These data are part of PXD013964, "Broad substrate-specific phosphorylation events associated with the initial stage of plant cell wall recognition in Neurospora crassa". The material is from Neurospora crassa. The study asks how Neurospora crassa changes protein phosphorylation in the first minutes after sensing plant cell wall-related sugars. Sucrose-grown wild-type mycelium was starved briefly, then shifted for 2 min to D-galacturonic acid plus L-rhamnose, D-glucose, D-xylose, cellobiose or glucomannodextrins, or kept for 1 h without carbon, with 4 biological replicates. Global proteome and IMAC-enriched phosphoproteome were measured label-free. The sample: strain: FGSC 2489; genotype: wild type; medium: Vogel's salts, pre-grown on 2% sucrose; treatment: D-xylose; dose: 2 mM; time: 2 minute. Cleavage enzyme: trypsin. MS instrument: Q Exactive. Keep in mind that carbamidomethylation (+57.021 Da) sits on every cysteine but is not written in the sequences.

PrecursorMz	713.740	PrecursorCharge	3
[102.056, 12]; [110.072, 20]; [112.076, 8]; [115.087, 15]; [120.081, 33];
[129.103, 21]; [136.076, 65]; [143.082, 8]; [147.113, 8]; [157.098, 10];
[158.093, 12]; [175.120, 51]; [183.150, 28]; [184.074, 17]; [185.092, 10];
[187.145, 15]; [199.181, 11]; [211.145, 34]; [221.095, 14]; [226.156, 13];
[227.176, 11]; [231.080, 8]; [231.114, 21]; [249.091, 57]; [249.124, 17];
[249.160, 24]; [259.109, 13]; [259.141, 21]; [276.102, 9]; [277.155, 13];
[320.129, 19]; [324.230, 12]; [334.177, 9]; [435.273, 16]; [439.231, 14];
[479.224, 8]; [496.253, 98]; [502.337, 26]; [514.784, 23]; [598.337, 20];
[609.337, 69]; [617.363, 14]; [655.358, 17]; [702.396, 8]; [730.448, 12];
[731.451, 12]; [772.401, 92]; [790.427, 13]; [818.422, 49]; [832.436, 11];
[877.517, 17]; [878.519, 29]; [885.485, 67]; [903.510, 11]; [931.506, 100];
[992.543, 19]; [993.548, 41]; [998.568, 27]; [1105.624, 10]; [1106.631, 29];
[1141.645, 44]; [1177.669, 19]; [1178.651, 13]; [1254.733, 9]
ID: VVVHYGYLPLILYLGYTR (99%)
PTMs: none
Formula: C106H159N23O24
Matched intensity: 64%
Backbone bonds with an ion: 13 of 17
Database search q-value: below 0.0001
Species: Neurospora crassa
Neutral mass: 2138.198 Da
Identified fragments:
ion	m/z
y1	175.120
y3	439.231
y4	496.253
y5	609.337
y6	772.401
y7	885.485
y8	998.568
b4	435.273
b5	598.337
b6	655.358
b7	818.422
b8	931.506
b9++	514.784
b10	1141.645
b11	1254.733
y1-NH3	158.093
y2-NH3	259.141
y4-NH3	479.224
a7	790.427
a8	903.510
internal-LP-CO	183.150
internal-LI-CO	199.181
internal-LP	211.145
internal-YG	221.095
internal-LI	227.176
internal-YL-CO	249.160
internal-YL	277.155
internal-LPL	324.230
internal-GYL	334.177
imm H	110.072
imm Y	136.076